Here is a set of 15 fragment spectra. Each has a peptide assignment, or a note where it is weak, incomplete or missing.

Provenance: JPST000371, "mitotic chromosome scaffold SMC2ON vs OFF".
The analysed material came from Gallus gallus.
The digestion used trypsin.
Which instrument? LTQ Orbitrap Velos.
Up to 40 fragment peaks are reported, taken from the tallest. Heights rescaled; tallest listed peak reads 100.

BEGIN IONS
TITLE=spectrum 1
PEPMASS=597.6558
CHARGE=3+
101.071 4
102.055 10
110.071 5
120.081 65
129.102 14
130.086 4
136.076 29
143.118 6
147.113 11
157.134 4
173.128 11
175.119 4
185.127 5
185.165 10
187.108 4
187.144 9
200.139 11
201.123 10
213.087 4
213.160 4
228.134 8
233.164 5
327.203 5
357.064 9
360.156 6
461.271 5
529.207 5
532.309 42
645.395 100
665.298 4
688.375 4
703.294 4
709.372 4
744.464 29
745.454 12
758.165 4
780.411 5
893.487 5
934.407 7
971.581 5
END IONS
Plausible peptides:
1. ETFLDDVNLVLANSIK (confidence 0.90)
Monoisotopic mass: 1789.9462 Da; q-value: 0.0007; Observed mass: 1789.946 Da
What each peak is:
- 102.055: a1
- 120.081: imm F
- 129.102: y1-H2O
- 130.086: y1-NH3
- 147.113: y1
- 157.134: LA-CO internal
- 173.128: SI-CO internal
- 185.127: LA internal
- 185.165: LV-CO internal
- 200.139: NL-CO internal
- 201.123: SI internal
- 213.087: b2-H2O
- 213.160: LV internal
- 228.134: NL internal
- 327.203: VNL internal
- 360.156: b3-H2O
- 461.271: y4
- 532.309: y5
- 645.395: y6
- 703.294: b6-H2O
- 744.464: y7
- 934.407: b8
- 971.581: y9

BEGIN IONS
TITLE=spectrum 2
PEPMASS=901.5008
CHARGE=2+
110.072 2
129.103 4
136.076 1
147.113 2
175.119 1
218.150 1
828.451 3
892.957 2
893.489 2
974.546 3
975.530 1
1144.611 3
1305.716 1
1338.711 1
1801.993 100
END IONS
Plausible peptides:
1. RLPEQPGPVPSLNQAAK (confidence 0.60)
Observed mass: 1800.987 Da
What each peak is:
- 129.103: y1-H2O
- 147.113: y1
- 218.150: y2
- 828.451: y8
- 974.546: b9
- 1801.993: precursor

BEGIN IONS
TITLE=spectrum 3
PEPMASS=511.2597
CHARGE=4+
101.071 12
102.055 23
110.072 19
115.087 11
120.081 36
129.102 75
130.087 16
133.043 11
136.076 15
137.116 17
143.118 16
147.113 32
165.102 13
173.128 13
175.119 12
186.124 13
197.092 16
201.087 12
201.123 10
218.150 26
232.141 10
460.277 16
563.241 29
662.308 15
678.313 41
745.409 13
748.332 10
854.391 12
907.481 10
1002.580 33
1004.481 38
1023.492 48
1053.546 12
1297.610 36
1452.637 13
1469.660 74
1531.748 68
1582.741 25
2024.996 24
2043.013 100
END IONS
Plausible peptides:
1. RPREEKEQEDGDLLEAK (confidence 0.90)
Monoisotopic mass: 2041.0076 Da; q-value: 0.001; Observed mass: 2041.010 Da
What each peak is:
- 101.071: imm Q
- 102.055: imm E
- 129.102: y1-H2O
- 130.087: y1-NH3
- 147.113: y1
- 201.123: y2-NH3
- 218.150: y2
- 460.277: y4
- 745.409: y7
- 907.481: b7-H2O
- 1053.546: b8
- 1297.610: b10
- 1452.637: b12-NH3
- 1469.660: b12
- 1582.741: b13

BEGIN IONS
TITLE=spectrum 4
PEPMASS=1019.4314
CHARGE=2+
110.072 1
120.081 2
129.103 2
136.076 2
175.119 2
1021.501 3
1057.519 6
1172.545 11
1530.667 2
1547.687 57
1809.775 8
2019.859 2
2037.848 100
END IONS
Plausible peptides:
1. [Acetyl]-ADFDPYDDRAYSSFGGGR (confidence 0.90)
Monoisotopic mass: 2036.8500 Da; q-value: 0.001; Observed mass: 2036.848 Da
What each peak is:
- 120.081: imm F
- 136.076: imm Y
- 175.119: y1
- 1057.519: y10
- 1172.545: y11
- 1530.667: y14-NH3
- 1547.687: y14
- 1809.775: y16
- 2037.848: precursor

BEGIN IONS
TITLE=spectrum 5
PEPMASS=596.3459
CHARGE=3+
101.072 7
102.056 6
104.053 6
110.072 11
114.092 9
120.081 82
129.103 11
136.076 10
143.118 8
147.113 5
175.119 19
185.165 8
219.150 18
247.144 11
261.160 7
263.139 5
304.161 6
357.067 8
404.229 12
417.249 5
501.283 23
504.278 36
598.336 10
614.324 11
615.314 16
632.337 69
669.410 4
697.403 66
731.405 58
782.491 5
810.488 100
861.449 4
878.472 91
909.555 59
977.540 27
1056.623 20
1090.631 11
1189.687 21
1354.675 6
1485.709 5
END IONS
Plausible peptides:
1. KGFAPPVLVFVQSIER (confidence 0.99)
Monoisotopic mass: 1786.0141 Da; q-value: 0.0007; Observed mass: 1786.016 Da
What each peak is:
- 101.072: imm Q
- 102.056: imm E
- 120.081: imm F
- 175.119: y1
- 219.150: VF-CO internal
- 247.144: VF internal
- 304.161: y2
- 404.229: b4
- 417.249: y3
- 501.283: b5
- 504.278: y4
- 598.336: b6
- 614.324: y5-H2O
- 615.314: y5-NH3
- 632.337: y5
- 669.410: a7
- 697.403: b7
- 731.405: y6
- 782.491: a8
- 810.488: b8
- 861.449: y7-NH3
- 878.472: y7
- 909.555: b9
- 977.540: y8
- 1056.623: b10
- 1090.631: y9
- 1189.687: y10

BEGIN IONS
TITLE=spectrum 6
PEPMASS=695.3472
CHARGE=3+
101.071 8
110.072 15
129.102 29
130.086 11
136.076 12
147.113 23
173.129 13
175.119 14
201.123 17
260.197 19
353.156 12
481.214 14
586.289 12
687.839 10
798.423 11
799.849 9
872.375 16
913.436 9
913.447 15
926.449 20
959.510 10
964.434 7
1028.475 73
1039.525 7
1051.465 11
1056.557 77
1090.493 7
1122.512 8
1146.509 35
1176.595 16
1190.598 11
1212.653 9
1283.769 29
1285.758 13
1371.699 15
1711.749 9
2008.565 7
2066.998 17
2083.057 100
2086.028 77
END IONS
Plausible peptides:
1. RKAQQADDDPDDNEIIIK (confidence 0.90)
Monoisotopic mass: 2083.0182 Da; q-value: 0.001; Observed mass: 2083.020 Da
What each peak is:
- 101.071: imm Q
- 129.102: y1-H2O
- 130.086: y1-NH3
- 147.113: y1
- 260.197: y2
- 586.289: y10++
- 798.423: b7
- 913.447: b8
- 959.510: y8
- 1028.475: b9
- 1039.525: y9-NH3
- 1056.557: y9
- 1711.749: b15

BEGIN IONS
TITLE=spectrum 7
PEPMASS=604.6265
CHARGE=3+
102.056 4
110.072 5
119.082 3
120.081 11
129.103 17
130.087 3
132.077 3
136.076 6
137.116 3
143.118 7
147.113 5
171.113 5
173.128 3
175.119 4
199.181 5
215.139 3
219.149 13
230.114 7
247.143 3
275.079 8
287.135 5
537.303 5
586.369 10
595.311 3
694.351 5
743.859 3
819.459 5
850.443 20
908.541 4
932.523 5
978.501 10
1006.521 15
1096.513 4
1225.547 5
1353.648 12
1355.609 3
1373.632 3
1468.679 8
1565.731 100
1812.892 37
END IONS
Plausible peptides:
1. FVPDKEFSNSDRNTR (confidence 0.90)
Monoisotopic mass: 1810.8598 Da; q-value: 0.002; Observed mass: 1810.858 Da
What each peak is:
- 102.056: imm E
- 120.081: imm F
- 175.119: y1
- 219.149: a2
- 247.143: b2
- 1096.513: y9
- 1225.547: y10
- 1353.648: y11
- 1468.679: y12
- 1565.731: y13

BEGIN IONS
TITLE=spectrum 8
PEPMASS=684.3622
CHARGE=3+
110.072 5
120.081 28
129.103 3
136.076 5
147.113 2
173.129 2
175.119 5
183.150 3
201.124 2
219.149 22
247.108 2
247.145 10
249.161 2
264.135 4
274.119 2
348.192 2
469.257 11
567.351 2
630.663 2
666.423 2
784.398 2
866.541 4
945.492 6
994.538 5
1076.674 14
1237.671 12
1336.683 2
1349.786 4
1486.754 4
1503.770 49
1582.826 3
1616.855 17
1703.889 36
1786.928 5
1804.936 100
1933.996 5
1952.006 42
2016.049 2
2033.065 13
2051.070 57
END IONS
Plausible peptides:
1. VFTSLHESRPLSLDFFR (confidence 0.99)
Monoisotopic mass: 2050.0636 Da; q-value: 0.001; Observed mass: 2050.065 Da
What each peak is:
- 110.072: imm H
- 120.081: imm F
- 173.129: SL-CO internal
- 175.119: y1
- 201.124: SL internal
- 219.149: a2
- 247.145: b2
- 348.192: b3
- 469.257: y3
- 784.398: y6
- 994.538: y8
- 1237.671: y10
- 1486.754: y12-NH3
- 1503.770: y12
- 1582.826: b14
- 1616.855: y13
- 1703.889: y14
- 1786.928: y15-H2O
- 1804.936: y15
- 1933.996: y16-H2O
- 1952.006: y16
- 2051.070: precursor

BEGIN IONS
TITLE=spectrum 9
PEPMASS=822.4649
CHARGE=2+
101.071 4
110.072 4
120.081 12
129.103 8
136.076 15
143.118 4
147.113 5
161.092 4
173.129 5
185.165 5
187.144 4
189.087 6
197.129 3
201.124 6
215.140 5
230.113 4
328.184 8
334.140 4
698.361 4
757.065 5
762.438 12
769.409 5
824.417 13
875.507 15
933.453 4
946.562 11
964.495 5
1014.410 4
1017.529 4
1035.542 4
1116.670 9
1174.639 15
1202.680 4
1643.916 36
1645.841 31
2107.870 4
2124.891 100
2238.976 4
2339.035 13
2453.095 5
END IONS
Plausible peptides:
1. VLDAEGLALGSVIATSK (confidence 0.90)
Monoisotopic mass: 1642.9142 Da; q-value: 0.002; Observed mass: 1642.915 Da
What each peak is:
- 129.103: y1-H2O
- 147.113: y1
- 185.165: a2
- 328.184: b3
- 698.361: b7
- 762.438: y8
- 769.409: b8
- 875.507: y9
- 946.562: y10
- 1116.670: y12
- 1643.916: precursor

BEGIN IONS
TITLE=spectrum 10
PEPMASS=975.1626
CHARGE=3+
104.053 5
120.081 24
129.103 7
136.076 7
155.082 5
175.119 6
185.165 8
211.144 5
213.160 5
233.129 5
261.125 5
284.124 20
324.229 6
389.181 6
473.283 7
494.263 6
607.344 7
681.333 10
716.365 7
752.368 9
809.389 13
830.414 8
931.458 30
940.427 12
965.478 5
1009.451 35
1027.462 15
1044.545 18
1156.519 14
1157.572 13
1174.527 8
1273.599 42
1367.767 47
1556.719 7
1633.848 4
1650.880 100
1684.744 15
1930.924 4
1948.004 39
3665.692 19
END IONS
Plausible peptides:
1. NAHSTAVAGMSFVPGEPLLITNGADNAIR (confidence 0.99)
Monoisotopic mass: 2922.4658 Da; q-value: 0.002; Observed mass: 2922.466 Da
What each peak is:
- 104.053: imm M
- 120.081: imm F
- 155.082: PG internal
- 175.119: y1
- 211.144: PL internal
- 284.124: PGE internal
- 324.229: PLL internal
- 473.283: y4
- 494.263: PGEPL internal
- 607.344: PGEPLL internal
- 681.333: b7
- 716.365: y7
- 752.368: b8
- 809.389: b9
- 830.414: y8
- 931.458: y9
- 940.427: b10
- 1009.451: b11-H2O
- 1027.462: b11
- 1044.545: y10
- 1156.519: b12-H2O
- 1174.527: b12
- 1273.599: b13
- 1367.767: y13
- 1556.719: b16
- 1633.848: y16-NH3
- 1650.880: y16

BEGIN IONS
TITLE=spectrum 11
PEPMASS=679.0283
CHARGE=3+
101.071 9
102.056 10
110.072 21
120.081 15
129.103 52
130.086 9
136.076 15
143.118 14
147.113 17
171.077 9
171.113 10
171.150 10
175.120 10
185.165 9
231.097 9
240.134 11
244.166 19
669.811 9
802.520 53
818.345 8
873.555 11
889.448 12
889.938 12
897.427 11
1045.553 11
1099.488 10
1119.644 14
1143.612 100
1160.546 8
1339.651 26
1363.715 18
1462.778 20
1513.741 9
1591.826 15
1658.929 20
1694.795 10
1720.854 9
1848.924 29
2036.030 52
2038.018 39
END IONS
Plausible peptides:
1. TEEKQDSVSSAAPLLFGKK (confidence 0.90)
Monoisotopic mass: 2034.0633 Da; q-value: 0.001; Observed mass: 2034.063 Da
What each peak is:
- 101.071: imm Q
- 102.056: imm E
- 120.081: imm F
- 129.103: y1-H2O
- 130.086: y1-NH3
- 147.113: y1
- 231.097: b2
- 802.520: y7
- 818.345: b7
- 873.555: y8
- 1658.929: y16-NH3

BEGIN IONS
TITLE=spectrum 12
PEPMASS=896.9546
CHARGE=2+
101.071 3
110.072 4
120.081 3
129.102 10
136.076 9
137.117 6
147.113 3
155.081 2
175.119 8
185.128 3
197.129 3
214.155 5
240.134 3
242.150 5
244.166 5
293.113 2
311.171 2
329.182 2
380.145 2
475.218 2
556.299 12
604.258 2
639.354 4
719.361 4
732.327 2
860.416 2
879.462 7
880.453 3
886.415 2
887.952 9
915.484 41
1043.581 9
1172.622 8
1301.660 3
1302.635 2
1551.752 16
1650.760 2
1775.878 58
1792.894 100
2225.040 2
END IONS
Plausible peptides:
1. QLSYEEKPVYPHFR (confidence 0.99)
Monoisotopic mass: 1791.8944 Da; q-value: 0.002; Observed mass: 1791.895 Da
What each peak is:
- 101.071: a1
- 110.072: imm H
- 120.081: imm F
- 136.076: imm Y
- 175.119: y1
- 197.129: PV internal
- 214.155: a2
- 242.150: b2
- 293.113: YE internal
- 311.171: b3-H2O
- 329.182: b3
- 380.145: SYE internal
- 475.218: b4-NH3
- 556.299: y4
- 604.258: b5-NH3
- 719.361: y5
- 732.327: b6-H2O
- 860.416: b7-H2O
- 887.952: precursor-H2O++
- 915.484: y7
- 1043.581: y8
- 1172.622: y9
- 1301.660: y10
- 1551.752: y12
- 1792.894: precursor

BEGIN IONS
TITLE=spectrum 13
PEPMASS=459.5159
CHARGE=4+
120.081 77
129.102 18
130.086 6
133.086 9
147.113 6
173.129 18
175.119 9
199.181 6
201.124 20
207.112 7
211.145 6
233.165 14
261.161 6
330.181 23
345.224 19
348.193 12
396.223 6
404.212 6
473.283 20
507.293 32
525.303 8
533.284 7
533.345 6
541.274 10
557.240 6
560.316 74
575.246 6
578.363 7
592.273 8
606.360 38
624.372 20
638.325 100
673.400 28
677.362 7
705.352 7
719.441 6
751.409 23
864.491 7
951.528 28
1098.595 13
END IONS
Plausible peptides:
1. EGKPLVLFSLLPHEQK (confidence 0.99)
Monoisotopic mass: 1834.0353 Da; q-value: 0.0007; Observed mass: 1834.034 Da
What each peak is:
- 120.081: imm F
- 129.102: y1-H2O
- 130.086: y1-NH3
- 147.113: y1
- 173.129: SL-CO internal
- 201.124: SL internal
- 211.145: PL internal
- 233.165: LF-CO internal
- 261.161: LF internal
- 330.181: LFS-H2O internal
- 348.193: LFS internal
- 404.212: y3
- 507.293: b5-H2O
- 525.303: b5
- 541.274: y4
- 606.360: b6-H2O
- 624.372: b6
- 638.325: y5
- 719.441: b7-H2O
- 751.409: y6
- 864.491: y7
- 951.528: y8
- 1098.595: y9

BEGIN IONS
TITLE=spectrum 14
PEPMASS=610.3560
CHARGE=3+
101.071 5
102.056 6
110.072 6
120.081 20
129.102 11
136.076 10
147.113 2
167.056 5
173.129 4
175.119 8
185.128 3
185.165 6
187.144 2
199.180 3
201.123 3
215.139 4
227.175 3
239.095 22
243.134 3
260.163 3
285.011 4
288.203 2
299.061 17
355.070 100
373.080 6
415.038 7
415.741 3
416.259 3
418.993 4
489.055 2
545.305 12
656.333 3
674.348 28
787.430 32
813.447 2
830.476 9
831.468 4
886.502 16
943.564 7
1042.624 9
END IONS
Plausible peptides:
1. FKLLEQALVIEEQLR (confidence 0.99)
Monoisotopic mass: 1828.0458 Da; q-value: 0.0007; Observed mass: 1828.046 Da
What each peak is:
- 101.071: imm Q
- 102.056: imm E
- 120.081: imm F
- 175.119: y1
- 288.203: y2
- 415.741: b7++
- 416.259: y3
- 545.305: y4
- 656.333: y5-H2O
- 674.348: y5
- 787.430: y6
- 813.447: b7-NH3
- 830.476: b7
- 886.502: y7
- 943.564: b8
- 1042.624: b9

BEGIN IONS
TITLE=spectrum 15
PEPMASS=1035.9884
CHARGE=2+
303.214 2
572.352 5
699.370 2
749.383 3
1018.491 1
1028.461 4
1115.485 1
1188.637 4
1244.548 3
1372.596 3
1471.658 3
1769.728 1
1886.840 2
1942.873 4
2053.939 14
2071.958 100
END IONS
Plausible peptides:
1. ALETNAVQEHNDETTDRK (confidence 0.90)
Monoisotopic mass: 2069.9614 Da; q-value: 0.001; Observed mass: 2069.962 Da
What each peak is:
- 303.214: y2
- 699.370: b7
- 749.383: y6
- 1115.485: y9
- 1244.548: y10
- 1372.596: y11
- 1471.658: y12
- 1886.840: y16